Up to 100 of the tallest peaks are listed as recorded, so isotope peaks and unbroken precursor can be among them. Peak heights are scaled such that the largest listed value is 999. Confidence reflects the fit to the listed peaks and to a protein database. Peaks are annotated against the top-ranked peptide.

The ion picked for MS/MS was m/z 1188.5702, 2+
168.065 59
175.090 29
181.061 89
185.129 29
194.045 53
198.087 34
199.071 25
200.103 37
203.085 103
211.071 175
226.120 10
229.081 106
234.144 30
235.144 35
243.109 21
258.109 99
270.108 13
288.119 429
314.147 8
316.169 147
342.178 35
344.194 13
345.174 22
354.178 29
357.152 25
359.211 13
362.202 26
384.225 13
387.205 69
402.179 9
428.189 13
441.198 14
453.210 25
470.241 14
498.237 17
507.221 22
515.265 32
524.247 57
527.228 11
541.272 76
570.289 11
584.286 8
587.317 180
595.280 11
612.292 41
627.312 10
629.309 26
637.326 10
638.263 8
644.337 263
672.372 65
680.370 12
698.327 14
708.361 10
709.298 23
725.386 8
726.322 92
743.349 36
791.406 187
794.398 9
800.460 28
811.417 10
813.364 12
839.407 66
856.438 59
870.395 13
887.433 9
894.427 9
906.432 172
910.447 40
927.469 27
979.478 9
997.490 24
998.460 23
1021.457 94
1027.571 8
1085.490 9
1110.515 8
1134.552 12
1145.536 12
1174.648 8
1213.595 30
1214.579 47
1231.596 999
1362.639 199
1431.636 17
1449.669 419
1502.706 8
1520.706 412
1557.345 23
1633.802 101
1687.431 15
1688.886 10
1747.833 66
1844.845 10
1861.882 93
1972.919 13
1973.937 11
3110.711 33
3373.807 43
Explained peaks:
1231.596 → y11
1449.669 → y13
1520.706 → y14
644.337 → y6
1362.639 → y12
791.406 → y7
587.317 → y5
906.432 → y8
316.169 → b3
203.085 → b2
1633.802 → y15
1021.457 → y9
1861.882 → y17
726.322 → b7-NH3
387.205 → b4
839.407 → b8-NH3
1747.833 → y16
856.438 → b8
1214.579 → y11-NH3
910.447 → b9-NH3
200.103 → int(AQ)
743.349 → b7
342.178 → int(NNL)
515.265 → b5
234.144 → y2
1213.595 → y11-H2O
354.178 → int(PQQ)
175.090 → a2
185.129 → int(AL)
927.469 → b9
629.309 → b6
362.202 → y3
357.152 → int(QNN)
997.490 → b10-NH3
345.174 → y3-NH3
243.109 → int(QN)
498.237 → b5-NH3
441.198 → int(PLDD)
384.225 → int(ALAQ)
359.211 → a4
1972.919 → y18-NH3
344.194 → y3-H2O
428.189 → int(AQNN)
1134.552 → y10
1145.536 → b11
570.289 → y5-NH3
1973.937 → y18-NH3 iso1
226.120 → int(PQ)
1844.845 → y17-NH3
627.312 → y6-NH3
1502.706 → y14-H2O
314.147 → int(AQN)
Possible peptides: {"MALAQNNLASMPLDDFGPQQSK": "99%"}
Mods: none; Chemical formula: C101H162N28O34S2; Precursor mass error: +0.4 ppm; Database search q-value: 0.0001; Protein match: Putative GTP binding protein (NVIE_006170, A0A060HHK9); Order not fixed by the main ion series: M1-A2, P18-Q19, S21-K22

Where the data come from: organism=Nitrososphaera viennensis EN76. Sample details: strain: EN76; material: cells; treatment: copper limitation (TETA chelator); time: 13 days; extract: TRIzol protein extract. The protease here was trypsin. Instrument used: Q Exactive Plus. Charge deconvolution was applied to those fragments whose charge was readable.